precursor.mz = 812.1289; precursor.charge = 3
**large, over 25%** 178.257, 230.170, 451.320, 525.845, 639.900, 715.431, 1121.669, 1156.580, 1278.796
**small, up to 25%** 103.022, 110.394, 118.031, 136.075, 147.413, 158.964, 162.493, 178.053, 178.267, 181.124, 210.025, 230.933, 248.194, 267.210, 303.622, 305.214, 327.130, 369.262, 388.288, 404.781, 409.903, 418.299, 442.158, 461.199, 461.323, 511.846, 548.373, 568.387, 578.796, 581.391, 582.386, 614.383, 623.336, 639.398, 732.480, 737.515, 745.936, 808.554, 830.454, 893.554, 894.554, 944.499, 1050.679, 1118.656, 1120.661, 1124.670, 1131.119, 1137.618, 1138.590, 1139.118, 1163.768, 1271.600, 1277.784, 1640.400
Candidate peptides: {"[TMTpro]-K[TMTpro]ALELDPDNDTYK[TMTpro]": "99%"}
PTMs: a TMTpro tag on the N-terminus, a TMTpro tag on K1 and a TMTpro tag on K13 | Chemical formula: C90[13C]21H179N19[15N]6O34 | Precursor error: +3.1 ppm | Backbone bonds with an ion: 11 of 12 | Species: Mus musculus
Peak identities: 451.32 = y1+ +K[TMTpro], 614.38 = y2+ +Y, 715.43 = y3+ +T, 830.45 = y4+ +D, 944.50 = y5+ +N, 1156.58 = y7+ +PD, 578.80 = y7++, 1271.60 = y8+ +D, 737.52 = b1+ +[TMTpro]-K[TMTpro], 369.26 = b1++, 808.55 = b2+ +A, 404.78 = b2++, 461.32 = b3++ +L, 1050.68 = b4+ +E, 525.85 = b4++, 1163.77 = b5+ +L, 582.39 = b5++, 1278.80 = b6+ +D, 639.90 = b6++, 745.94 = b8++ +PD, 327.13 = internal-PDN, 442.16 = internal-DPDN, 136.08 = imm Y, 305.21 = intact tag

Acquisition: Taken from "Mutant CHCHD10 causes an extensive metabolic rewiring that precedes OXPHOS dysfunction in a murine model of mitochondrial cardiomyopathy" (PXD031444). Species sampled: Mus musculus. Recorded for this sample: material: heart. The digestion used trypsin. Mass spectrometer Orbitrap Fusion Lumos, fragmentation HCD.